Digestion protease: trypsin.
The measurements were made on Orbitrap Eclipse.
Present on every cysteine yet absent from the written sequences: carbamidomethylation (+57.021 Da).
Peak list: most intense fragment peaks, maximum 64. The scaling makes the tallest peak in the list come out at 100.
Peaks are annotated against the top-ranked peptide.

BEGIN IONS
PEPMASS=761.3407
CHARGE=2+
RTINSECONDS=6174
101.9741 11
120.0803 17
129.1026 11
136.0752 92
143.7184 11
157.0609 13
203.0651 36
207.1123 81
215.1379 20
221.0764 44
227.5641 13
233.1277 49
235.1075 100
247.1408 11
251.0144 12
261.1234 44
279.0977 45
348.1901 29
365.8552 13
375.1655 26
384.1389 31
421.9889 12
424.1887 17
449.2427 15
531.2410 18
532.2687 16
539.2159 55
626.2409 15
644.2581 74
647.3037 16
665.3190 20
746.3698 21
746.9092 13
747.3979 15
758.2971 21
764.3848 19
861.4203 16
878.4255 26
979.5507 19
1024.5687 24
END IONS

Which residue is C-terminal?
S = serine.

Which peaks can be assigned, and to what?
F immonium (120.0803); Y immonium (136.0752); y2-H2O (203.0651); a2 (207.1123); internal IT (215.1379); y2 (221.0764); internal PY-CO (233.1277); b2 (235.1075); internal PY (261.1234); internal YD (279.0977); b3 (348.1901); internal NPY (375.1655); y3 (384.1389); internal PYY (424.1887); b4 (449.2427); b5-H2O (532.2687); internal PYYD (539.2159); y5-H2O (626.2409); y5 (644.2581); b6-H2O (647.3037); b6 (665.3190); b7-H2O (746.3698); y6 (758.2971); b7 (764.3848); b8 (878.4255)

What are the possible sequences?
SFITTDVNPYYDS - 99%

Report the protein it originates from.
Leucine--tRNA ligase, cytoplasmic (LARS1, Q9P2J5), residues 204 to 216.